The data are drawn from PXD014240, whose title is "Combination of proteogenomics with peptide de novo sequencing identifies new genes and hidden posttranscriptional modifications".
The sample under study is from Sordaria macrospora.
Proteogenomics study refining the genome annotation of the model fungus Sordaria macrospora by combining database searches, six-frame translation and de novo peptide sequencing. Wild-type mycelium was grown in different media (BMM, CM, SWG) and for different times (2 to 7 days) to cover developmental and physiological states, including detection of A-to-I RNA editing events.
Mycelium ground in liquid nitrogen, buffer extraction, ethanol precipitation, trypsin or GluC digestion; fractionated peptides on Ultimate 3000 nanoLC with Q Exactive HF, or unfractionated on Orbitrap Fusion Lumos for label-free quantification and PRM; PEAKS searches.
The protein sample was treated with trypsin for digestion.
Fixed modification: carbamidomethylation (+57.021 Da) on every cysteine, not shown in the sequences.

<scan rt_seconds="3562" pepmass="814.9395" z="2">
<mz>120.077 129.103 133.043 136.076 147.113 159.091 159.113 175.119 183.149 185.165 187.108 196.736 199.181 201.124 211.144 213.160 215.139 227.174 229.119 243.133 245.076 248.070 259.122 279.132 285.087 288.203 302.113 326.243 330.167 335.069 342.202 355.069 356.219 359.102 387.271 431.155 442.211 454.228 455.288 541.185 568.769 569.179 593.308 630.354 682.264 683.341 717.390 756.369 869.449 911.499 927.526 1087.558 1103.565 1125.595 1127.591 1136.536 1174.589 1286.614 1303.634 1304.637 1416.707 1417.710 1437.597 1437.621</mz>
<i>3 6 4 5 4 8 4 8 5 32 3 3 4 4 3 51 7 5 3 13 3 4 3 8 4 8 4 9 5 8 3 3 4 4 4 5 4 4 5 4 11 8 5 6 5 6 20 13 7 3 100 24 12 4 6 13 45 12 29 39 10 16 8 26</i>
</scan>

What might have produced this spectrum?
VLIESCPISNEVLR, firm

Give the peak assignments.
133.043 immonium C(cam)
175.119 y1
183.149 int. PI-CO
185.165 a2
199.181 int. LI-CO
201.124 int. IS
211.144 int. PI
213.160 b2
215.139 int. IE-CO
227.174 int. LI
229.119 int. EV
243.133 int. IE
248.070 int. SC
288.203 y2
326.243 b3
330.167 int. IES
342.202 int. EVL
356.219 int. LIE
387.271 y3
455.288 b4
630.354 y5
717.390 y6
927.526 y8
1087.558 y9
1174.589 y10
1286.614 y11-NH3
1303.634 y11
1304.637 y11 13C
1416.707 y12
1417.710 y12 13C

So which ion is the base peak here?
It is y8 at m/z 927.526: the last 8 residues (PISNEVLR), charge 1+.

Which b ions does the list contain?
b2, b3 and b4.

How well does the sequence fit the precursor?
The calculated m/z is 814.9374, so the error is +2.5 ppm.